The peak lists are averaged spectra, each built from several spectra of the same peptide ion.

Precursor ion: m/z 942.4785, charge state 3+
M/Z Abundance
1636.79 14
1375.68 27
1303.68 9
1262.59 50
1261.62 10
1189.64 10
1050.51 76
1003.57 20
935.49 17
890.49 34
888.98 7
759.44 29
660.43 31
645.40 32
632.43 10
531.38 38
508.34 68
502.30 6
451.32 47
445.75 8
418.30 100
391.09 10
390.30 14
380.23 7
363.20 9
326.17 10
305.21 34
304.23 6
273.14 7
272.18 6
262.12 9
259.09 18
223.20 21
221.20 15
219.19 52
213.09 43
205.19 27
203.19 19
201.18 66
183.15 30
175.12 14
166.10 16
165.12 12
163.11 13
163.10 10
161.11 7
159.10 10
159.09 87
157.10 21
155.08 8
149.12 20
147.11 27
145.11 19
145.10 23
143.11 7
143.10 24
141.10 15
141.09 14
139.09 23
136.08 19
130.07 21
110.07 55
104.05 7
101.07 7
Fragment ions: 451.32 is y1 +K[+304.2054], 508.34 is y2 +G, 645.40 is y3 +H, 759.44 is y4 +N, 380.23 is y4++, 890.49 is y5 +M, 445.75 is y5++, 1003.57 is y6 +L, 1189.64 is y7 +W, 418.30 is b1 +[+304.2054]-L, 531.38 is b2 +L, 660.43 is b3 +E, 935.49 is b5 +C[+57.0215]D, 1050.51 is b6 +D, 1262.59 is b8 +PD, 1375.68 is b9 +L, 1636.79 is b11 +FN, 390.30 is a1, 632.43 is a3, 213.09 is int(DP), 262.12 is int(FN), 326.17 is int(PDL), 391.09 is int(C[+57.0215]DD), 104.05 is imm M, 110.07 is imm H, 159.09 is imm W, 305.21 is tag ion
Best match: [+304.2054]-LLEC[+57.0215]DDPDLFNWLMNHGK[+304.2054]
Posterior probability: 0.99
Formula: C112[13C]14H193N31[15N]2O36S2
Theoretical neutral mass: 2824.4138 Da
Protein's organism: Escherichia coli

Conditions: The analysed material came from Escherichia coli. Fragmentation mode: HCD.